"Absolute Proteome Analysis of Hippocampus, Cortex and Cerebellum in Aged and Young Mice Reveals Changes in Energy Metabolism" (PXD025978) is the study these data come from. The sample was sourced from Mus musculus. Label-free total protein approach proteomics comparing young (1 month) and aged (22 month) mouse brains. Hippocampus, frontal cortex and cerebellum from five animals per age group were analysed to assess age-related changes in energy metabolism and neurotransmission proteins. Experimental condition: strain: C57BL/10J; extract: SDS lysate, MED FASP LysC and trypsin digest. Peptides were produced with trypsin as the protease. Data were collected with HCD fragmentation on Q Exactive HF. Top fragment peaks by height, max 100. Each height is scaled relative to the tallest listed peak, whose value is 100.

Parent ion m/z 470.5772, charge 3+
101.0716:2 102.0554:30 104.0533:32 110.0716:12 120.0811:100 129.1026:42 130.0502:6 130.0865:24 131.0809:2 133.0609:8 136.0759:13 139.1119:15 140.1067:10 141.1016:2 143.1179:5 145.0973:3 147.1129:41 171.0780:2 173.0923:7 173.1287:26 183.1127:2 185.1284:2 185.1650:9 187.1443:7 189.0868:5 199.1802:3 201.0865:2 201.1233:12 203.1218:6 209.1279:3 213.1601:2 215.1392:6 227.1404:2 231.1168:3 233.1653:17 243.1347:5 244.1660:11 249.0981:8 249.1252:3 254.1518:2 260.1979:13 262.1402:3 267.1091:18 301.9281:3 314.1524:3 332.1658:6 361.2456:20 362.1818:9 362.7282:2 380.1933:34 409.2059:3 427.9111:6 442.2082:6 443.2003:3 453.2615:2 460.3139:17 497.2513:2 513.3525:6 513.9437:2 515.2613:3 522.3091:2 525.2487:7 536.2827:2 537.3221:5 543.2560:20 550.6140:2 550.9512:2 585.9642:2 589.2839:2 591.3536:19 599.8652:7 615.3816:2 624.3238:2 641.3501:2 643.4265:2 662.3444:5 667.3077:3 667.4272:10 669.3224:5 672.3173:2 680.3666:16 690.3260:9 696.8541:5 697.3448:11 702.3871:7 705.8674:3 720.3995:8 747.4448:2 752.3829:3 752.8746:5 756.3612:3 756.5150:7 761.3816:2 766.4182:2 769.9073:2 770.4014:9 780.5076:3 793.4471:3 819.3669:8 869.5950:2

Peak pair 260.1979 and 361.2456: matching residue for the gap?
The spacing comes out at 101.0477. That corresponds to threonine (T), residue mass 101.0477.

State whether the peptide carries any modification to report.
None.

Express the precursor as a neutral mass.
It comes to 1408.710 Da, via (m/z − 1.00728) × 3.

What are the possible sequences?
EHLYFEMVTIK, 99%

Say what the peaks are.
ion	m/z
a1	102.0554
M immonium	104.0533
H immonium	110.0716
F immonium	120.0811
y1-H2O	129.1026
y1-NH3	130.0865
Y immonium	136.0759
y1	147.1129
VT-CO internal	173.1287
VT-H2O internal	183.1127
TI-CO internal	187.1443
VT internal	201.1233
MV-CO internal	203.1218
TI internal	215.1392
MV internal	231.1168
b2-H2O	249.0981
y2	260.1979
b2	267.1091
MVT-H2O internal	314.1524
MVT internal	332.1658
y3	361.2456
b3-H2O	362.1818
b3	380.1933
y4	460.3139
a4	515.2613
b4	543.2560
y5	591.3536
b5-H2O	672.3173
b5	690.3260
y6-H2O	702.3871
y6	720.3995
b6	819.3669

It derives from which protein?
BOS complex subunit NOMO1 (Nomo1, Q6GQT9), residues 374 to 384.

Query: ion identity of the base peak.
m/z 120.0811 = F immonium; the immonium ion of phenylalanine.

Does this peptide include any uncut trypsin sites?
There are none.

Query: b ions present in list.
b2, b3, b4, b5 and b6.